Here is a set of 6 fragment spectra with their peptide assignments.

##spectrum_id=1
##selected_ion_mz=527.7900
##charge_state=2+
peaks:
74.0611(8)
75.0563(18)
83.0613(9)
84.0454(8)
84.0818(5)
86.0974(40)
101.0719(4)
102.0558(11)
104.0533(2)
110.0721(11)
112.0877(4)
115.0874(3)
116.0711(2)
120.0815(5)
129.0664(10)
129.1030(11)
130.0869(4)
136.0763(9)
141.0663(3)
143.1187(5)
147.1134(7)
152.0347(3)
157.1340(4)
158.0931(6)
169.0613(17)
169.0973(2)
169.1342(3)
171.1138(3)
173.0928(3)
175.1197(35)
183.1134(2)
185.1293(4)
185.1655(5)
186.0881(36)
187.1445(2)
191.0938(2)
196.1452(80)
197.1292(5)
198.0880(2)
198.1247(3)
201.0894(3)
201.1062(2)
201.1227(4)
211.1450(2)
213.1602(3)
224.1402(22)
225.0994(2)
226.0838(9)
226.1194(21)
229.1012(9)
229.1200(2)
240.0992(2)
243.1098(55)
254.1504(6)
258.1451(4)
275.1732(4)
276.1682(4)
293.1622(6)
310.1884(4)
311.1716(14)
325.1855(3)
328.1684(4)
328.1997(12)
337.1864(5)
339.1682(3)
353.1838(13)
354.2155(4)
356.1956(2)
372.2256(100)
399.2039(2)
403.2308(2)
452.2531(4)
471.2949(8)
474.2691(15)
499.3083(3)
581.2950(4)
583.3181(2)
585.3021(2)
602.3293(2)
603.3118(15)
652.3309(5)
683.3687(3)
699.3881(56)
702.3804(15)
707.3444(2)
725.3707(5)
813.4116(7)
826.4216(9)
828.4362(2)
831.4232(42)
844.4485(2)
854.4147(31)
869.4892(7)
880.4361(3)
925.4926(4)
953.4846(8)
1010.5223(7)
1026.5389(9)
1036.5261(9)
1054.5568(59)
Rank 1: GQGLPMVPQK (high, 99%)
Marked peaks: 84.0454 [immonium Q-17], 84.0818 [immonium K-17], 86.0974 [immonium L/I], 101.0719 [immonium Q], 104.0533 [immonium M], 129.1030 [y1-18], 130.0869 [y1-17], 147.1134 [y1], 158.0931 [a2], 169.0613 [b2-17], 186.0881 [b2], 225.0994 [b3-18], 226.0838 [b3-17], 243.1098 [b3], 258.1451 [y2-17], 275.1732 [y2], 325.1855 [internal VPQ], 328.1684 [internal PMV], 328.1997 [a4], 339.1682 [b4-17], 354.2155 [y3-18], 356.1956 [b4], 372.2256 [y3], 471.2949 [y4], 699.3881 [y6], 869.4892 [y8]

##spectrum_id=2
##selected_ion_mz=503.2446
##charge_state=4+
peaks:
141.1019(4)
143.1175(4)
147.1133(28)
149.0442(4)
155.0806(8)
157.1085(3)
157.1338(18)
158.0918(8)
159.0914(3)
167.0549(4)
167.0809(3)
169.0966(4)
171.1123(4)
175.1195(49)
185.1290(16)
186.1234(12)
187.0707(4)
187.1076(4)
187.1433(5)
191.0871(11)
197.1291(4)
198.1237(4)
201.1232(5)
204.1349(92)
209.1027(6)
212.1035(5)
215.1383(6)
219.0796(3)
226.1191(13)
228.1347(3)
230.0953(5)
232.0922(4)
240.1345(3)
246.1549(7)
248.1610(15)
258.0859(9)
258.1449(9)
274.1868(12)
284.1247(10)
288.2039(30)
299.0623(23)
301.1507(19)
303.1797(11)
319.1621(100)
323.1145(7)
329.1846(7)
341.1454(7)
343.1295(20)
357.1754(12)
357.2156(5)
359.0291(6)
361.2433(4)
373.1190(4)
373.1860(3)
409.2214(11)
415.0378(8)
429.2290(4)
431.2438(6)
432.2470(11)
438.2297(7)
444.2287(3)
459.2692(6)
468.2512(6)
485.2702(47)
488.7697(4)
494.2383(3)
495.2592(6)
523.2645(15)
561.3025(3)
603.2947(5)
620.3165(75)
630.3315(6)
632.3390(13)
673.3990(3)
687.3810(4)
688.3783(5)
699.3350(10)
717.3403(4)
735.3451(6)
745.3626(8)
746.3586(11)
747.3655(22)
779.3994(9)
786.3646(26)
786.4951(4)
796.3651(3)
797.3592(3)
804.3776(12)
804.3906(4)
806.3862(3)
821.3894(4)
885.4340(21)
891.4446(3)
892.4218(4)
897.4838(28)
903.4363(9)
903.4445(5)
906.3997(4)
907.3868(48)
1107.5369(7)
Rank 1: LHNHGSASVFGPADPNYAR (high, 99%)
Marked peaks: 157.1085 [y1-18], 158.0918 [y1-17], 175.1195 [y1], 226.1191 [internal GPA], 240.1345 [internal ASV-18], 246.1549 [y2], 258.1449 [internal ASV], 284.1247 [internal PAD], 341.1454 [internal GPAD], 373.1860 [internal FGPA], 409.2214 [y3], 523.2645 [y4], 603.2947 [y5-17], 620.3165 [y5], 699.3350 [b7-18], 717.3403 [b7], 735.3451 [y6], 786.3646 [b8-18], 804.3776 [b8], 806.3862 [y7], 885.4340 [b9-18], 903.4363 [y8], 903.4445 [b9], 1107.5369 [b11]

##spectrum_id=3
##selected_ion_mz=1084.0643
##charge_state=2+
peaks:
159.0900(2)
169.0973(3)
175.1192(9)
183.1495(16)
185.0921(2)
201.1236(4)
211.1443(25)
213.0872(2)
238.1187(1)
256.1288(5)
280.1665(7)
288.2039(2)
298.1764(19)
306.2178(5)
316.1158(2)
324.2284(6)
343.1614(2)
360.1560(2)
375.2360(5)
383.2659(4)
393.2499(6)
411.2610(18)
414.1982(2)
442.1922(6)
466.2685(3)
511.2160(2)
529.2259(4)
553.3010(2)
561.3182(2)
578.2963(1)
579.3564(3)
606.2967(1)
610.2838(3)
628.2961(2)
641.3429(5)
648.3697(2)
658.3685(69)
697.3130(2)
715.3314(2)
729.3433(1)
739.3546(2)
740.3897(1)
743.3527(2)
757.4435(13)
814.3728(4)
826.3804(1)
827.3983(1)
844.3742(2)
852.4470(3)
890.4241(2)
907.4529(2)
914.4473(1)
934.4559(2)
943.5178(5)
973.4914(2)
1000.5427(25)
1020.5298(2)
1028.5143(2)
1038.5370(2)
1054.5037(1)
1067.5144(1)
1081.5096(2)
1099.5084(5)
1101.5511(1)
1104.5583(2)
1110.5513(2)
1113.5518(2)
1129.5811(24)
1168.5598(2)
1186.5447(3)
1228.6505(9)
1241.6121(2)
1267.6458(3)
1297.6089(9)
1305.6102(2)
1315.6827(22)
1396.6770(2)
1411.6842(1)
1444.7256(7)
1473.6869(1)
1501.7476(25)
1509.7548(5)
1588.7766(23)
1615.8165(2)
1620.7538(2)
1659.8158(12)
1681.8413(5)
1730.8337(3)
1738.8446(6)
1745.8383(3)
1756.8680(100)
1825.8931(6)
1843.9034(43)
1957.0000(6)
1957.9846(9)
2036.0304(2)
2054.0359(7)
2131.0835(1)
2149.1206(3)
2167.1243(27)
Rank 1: LPISPASGESVEGWVPWSIR (high, 99%)
Marked peaks: 159.0900 [immonium W], 169.0973 [internal PA], 175.1192 [y1], 183.1495 [a2], 185.0921 [internal SP], 201.1236 [internal IS], 211.1443 [b2], 238.1187 [internal SPA-18], 256.1288 [internal SPA], 280.1665 [internal PIS-18], 288.2039 [y2], 298.1764 [internal PIS], 306.2178 [b3-18], 324.2284 [b3], 343.1614 [internal SPAS], 375.2360 [y3], 383.2659 [a4], 393.2499 [b4-18], 411.2610 [b4], 442.1922 [internal PASGE], 466.2685 [internal PISPA], 529.2259 [internal PASGES], 553.3010 [internal PISPAS], 561.3182 [y4], 579.3564 [b6], 641.3429 [y5-17], 648.3697 [b7-18], 658.3685 [y5], 757.4435 [y6], 852.4470 [b9], 943.5178 [y7], 1000.5427 [y8], 1020.5298 [b11-18], 1129.5811 [y9], 1228.6505 [y10], 1315.6827 [y11], 1444.7256 [y12], 1501.7476 [y13], 1509.7548 [b15], 1588.7766 [y14], 1659.8158 [y15], 1738.8446 [y16-18], 1756.8680 [y16], 1825.8931 [y17-18], 1843.9034 [y17], 1957.0000 [y18], 2036.0304 [y19-18], 2054.0359 [y19], 2167.1243 [precursor]

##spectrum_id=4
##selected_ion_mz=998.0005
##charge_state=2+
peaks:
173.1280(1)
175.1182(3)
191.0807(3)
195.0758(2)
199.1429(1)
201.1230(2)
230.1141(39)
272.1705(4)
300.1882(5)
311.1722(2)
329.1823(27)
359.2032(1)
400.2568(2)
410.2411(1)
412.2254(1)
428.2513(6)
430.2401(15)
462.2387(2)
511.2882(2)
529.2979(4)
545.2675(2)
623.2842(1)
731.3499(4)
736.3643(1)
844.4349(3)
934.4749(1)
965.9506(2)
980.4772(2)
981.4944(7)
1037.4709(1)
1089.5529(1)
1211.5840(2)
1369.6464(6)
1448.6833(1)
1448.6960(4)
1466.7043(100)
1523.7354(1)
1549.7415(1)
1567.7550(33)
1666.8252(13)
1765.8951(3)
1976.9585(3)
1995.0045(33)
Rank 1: TQVVTPGTTEHLWDASPR (high, 99%)
Marked peaks: 173.1280 [internal VT-28], 175.1182 [y1], 199.1429 [internal VV], 201.1230 [internal VT], 230.1141 [b2], 272.1705 [y2], 311.1722 [b3-18], 329.1823 [b3], 359.2032 [y3], 400.2568 [a4], 410.2411 [b4-18], 412.2254 [y4-18], 428.2513 [b4], 430.2401 [y4], 511.2882 [b5-18], 529.2979 [b5], 545.2675 [y5], 731.3499 [y6], 844.4349 [y7], 981.4944 [y8], 1211.5840 [y10], 1369.6464 [y12], 1448.6960 [y13-18], 1466.7043 [y13], 1549.7415 [y14-18], 1567.7550 [y14], 1666.8252 [y15], 1765.8951 [y16], 1995.0045 [precursor]

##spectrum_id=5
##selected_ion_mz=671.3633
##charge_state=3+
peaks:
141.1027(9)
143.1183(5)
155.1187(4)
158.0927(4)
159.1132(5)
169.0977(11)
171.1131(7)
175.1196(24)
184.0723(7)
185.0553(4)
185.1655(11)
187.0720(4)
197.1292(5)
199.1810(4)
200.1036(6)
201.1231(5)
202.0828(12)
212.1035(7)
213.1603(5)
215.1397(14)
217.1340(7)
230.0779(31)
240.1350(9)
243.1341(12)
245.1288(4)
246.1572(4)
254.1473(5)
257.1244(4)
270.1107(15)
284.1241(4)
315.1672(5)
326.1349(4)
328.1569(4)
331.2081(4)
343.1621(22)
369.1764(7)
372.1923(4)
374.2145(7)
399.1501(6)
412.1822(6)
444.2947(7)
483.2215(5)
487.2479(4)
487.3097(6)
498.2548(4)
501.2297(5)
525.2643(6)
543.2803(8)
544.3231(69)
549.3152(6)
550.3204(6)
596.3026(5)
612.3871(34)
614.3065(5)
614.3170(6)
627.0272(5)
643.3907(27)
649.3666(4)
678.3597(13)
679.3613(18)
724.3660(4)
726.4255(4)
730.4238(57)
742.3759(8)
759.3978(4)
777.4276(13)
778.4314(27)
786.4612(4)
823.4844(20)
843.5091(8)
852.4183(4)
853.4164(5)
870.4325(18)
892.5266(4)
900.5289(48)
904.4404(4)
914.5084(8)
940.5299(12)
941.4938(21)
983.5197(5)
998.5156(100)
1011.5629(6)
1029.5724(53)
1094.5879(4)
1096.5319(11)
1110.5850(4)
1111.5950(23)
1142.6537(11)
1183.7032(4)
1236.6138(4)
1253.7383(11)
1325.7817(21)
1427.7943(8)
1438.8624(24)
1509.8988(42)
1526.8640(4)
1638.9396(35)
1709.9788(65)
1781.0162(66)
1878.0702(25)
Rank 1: IEGGSVAQQIEGLSVGLQAR (high, 99%)
Marked peaks: 158.0927 [y1-17], 175.1196 [y1], 184.0723 [internal GGS-18], 202.0828 [internal GGS], 215.1397 [a2], 243.1341 [b2], 246.1572 [y2], 315.1672 [internal GSVA], 374.2145 [y3], 525.2643 [b6-18], 543.2803 [b6], 544.3231 [y5], 596.3026 [b7-18], 614.3170 [b7], 643.3907 [y6], 724.3660 [b8-18], 730.4238 [y7], 742.3759 [b8], 843.5091 [y8], 852.4183 [b9-18], 853.4164 [b9-17], 870.4325 [b9], 900.5289 [y9], 941.4938 [y19-17^2], 983.5197 [b10], 1011.5629 [y10-18], 1029.5724 [y10], 1142.6537 [y11]

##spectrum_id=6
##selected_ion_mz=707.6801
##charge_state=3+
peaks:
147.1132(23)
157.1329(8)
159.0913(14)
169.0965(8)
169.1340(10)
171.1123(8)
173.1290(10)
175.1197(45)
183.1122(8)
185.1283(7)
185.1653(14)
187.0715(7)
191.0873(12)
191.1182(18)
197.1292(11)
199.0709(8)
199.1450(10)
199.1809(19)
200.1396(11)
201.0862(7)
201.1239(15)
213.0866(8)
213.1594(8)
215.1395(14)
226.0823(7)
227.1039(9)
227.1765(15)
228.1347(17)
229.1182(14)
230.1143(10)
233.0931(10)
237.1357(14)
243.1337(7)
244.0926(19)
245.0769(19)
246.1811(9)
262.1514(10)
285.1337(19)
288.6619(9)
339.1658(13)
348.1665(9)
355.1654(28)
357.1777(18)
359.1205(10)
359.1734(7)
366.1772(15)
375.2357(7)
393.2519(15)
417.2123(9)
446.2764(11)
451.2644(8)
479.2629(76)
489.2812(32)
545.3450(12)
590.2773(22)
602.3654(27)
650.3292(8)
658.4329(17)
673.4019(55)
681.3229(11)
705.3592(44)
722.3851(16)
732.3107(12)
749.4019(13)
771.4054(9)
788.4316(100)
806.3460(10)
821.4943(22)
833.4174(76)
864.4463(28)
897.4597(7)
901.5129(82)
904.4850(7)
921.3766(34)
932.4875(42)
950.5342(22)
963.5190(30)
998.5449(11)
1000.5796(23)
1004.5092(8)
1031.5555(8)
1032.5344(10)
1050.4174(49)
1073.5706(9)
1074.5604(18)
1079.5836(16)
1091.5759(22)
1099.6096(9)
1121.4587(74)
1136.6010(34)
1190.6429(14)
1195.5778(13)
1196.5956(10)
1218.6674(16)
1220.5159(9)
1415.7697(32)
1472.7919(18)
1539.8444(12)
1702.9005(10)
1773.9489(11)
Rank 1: FHAYASEDEAVLDALNLSR (high, 99%)
Marked peaks: 175.1197 [y1], 262.1514 [y2], 285.1337 [b2], 375.2357 [y3], 451.2644 [y8^2], 489.2812 [y4], 590.2773 [b5], 602.3654 [y5], 673.4019 [y6], 771.4054 [y7-17], 788.4316 [y7], 806.3460 [b7], 901.5129 [y8], 921.3766 [b8], 1000.5796 [y9], 1050.4174 [b9], 1121.4587 [b10], 1220.5159 [b11]

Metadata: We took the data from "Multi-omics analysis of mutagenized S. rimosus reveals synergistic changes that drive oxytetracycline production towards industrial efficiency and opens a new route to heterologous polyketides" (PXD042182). The sample was taken from Streptomyces rimosus subsp. rimosus. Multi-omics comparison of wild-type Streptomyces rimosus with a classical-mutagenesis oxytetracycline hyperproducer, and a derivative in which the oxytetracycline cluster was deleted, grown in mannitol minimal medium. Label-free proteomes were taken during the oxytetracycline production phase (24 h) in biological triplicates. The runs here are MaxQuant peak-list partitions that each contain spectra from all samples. Digestion was done with trypsin. For these measurements the instrument was Q Exactive HF. The peak lists were processed by MaxQuant, which moves fragments of known charge to their 1+ m/z.